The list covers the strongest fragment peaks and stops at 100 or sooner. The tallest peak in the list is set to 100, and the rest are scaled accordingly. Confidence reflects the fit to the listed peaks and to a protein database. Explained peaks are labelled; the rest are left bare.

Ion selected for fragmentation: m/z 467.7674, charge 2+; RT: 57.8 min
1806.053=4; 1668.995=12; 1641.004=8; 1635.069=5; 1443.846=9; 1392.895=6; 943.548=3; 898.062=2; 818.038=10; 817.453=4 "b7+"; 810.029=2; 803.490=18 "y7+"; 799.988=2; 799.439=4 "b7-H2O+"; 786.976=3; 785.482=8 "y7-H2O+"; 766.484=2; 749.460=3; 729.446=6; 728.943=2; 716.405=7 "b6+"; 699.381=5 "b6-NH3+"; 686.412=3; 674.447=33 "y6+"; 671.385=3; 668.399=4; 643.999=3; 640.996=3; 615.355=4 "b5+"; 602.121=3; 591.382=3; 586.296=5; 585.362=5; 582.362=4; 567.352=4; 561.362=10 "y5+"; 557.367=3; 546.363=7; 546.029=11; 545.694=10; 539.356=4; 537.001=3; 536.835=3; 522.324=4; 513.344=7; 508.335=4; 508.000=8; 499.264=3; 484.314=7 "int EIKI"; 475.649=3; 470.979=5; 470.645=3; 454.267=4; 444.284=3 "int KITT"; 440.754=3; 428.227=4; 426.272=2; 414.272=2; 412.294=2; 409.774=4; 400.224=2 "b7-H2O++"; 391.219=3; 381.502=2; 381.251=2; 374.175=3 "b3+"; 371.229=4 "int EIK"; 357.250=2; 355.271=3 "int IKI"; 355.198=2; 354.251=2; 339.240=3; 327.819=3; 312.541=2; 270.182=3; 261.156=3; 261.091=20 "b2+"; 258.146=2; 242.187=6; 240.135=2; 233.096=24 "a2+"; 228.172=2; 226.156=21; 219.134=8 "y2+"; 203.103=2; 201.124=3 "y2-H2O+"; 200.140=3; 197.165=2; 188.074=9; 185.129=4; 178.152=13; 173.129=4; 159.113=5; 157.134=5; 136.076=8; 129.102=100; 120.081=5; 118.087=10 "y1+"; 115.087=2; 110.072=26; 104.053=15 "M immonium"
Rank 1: MEIKITTV
Reliability: very strong, 99%
PTMs: none
Elemental formula: C41H75N9O13S
Intensity explained: 29%
Cleavages seen: 6 of 7
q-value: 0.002
From protein: Centromere protein H (CENPH, Q9H3R5)
Position in protein: 204-211
Species: Homo sapiens
Measured neutral mass: 933.520 Da
Residues the ladder does not order: K4-I5

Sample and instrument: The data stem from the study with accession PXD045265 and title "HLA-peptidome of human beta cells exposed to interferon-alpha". The biological material was derived from Homo sapiens. Recorded for this sample: strain: ECN90 beta-cell line; material: pancreatic beta cells; treatment: interferon-alpha; fraction: even HPLC fractions pool. Keep in mind that nobody digested this sample with a protease before measuring it. MS/MS acquired on Q Exactive HF.